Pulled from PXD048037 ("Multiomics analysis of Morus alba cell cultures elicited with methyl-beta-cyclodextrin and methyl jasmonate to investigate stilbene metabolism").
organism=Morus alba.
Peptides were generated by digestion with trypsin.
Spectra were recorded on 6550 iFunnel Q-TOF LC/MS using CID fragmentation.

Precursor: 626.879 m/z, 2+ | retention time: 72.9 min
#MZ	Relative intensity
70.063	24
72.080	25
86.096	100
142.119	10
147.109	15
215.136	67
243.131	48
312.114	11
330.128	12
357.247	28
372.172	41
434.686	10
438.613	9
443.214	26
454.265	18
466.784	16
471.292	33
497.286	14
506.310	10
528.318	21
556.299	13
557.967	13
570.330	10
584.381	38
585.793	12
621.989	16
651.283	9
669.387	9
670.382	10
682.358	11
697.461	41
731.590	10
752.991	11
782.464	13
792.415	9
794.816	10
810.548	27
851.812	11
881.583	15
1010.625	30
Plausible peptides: {"LEEALLINPLK": 0.99}
Bonds covered: 8 of 10
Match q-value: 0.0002
Protein: Mitochondrial import receptor subunit TOM20 (L484_001647, W9SL37)
Location: 65-75
Observed mass: 1251.743 Da
Order not fixed by the main ion series: P9-K11
Peak identities: {"70.063": "imm P", "86.096": "imm L/I", "215.136": "a(2)", "243.131": "b(2)", "330.128": "int(EEA)", "357.247": "y(3)", "372.172": "b(3)", "443.214": "b(4)", "454.265": "y(4)-NH3", "471.292": "y(4)", "556.299": "b(5)", "570.330": "y(10)++", "584.381": "y(5)", "669.387": "b(6)", "697.461": "y(6)", "782.464": "b(7)", "810.548": "y(7)", "881.583": "y(8)", "1010.625": "y(9)"}